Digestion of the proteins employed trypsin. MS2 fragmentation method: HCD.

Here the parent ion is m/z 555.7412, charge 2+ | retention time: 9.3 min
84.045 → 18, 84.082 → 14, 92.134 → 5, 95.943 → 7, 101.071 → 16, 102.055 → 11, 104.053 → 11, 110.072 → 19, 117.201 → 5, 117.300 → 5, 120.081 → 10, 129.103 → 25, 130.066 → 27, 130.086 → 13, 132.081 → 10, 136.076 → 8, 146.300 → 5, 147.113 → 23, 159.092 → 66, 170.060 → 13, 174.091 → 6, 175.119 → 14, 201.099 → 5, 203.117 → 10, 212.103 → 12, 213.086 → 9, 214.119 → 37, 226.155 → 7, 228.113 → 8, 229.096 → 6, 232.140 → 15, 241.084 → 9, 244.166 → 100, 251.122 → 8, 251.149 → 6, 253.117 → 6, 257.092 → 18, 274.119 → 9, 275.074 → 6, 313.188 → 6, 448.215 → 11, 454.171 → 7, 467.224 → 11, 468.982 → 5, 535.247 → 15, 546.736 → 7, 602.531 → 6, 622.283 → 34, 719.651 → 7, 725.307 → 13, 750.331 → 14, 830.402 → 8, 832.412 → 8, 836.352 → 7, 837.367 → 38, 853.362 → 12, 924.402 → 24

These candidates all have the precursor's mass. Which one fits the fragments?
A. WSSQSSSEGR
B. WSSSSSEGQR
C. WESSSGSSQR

A, peptide WSSQSSSEGR.

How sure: 0.90
Fragment ions:
159.092: immonium W
837.367: y8
622.283: y6
924.402: y9
84.045: immonium E-H2O
101.071: immonium Q
535.247: y5
232.140: y2
175.119: y1
750.331: y7
448.215: y4
102.055: immonium E
274.119: b2
546.736: precursor-H2O^2